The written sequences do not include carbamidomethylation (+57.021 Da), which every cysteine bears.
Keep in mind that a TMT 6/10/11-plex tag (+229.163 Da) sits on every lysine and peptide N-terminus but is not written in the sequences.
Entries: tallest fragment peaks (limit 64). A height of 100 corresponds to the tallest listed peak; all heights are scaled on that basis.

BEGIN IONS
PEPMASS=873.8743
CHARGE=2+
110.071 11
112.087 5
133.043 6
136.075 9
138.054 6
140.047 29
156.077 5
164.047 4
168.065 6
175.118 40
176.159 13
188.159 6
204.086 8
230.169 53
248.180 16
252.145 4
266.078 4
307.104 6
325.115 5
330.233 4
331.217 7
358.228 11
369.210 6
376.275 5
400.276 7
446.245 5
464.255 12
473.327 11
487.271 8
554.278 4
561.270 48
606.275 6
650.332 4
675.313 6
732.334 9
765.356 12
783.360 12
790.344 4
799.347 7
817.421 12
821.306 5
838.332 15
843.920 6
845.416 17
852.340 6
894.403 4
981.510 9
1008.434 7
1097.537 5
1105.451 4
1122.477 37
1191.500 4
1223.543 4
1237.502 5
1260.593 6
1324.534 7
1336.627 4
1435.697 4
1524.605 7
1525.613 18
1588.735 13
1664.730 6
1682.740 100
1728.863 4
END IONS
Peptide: ESN[Deamidated]NGIPM[Oxidation]CYCR
Confidence: 0.75
Next best: ESN[Deamidated]NGIP[Oxidation]MCYCR, 0.20; ESNN[Deamidated]GIPM[Oxidation]CYCR, 0.05
Measured neutral mass: 1745.734 Da
Assigned peaks, assuming the first: immonium R-NH3 at 112.087, immonium C(cam) at 133.043, immonium Y at 136.075, y1 at 175.118, tag ion at 230.169, a1 at 331.217, b2 at 446.245, b3 at 561.270, b4 at 675.313, b5 at 732.334, a6 at 817.421, y6-CH4SO at 838.332, b6 at 845.416, y8-CH4SO at 1008.434, y9-CH4SO at 1122.477, y10-CH4SO at 1237.502, y11-CH4SO at 1324.534

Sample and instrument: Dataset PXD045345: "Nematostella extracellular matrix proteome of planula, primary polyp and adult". Sample species: Nematostella vectensis. Sample details: material: decellularized mesoglea (extracellular matrix). Digestion: trypsin. Spectrometer: Q Exactive.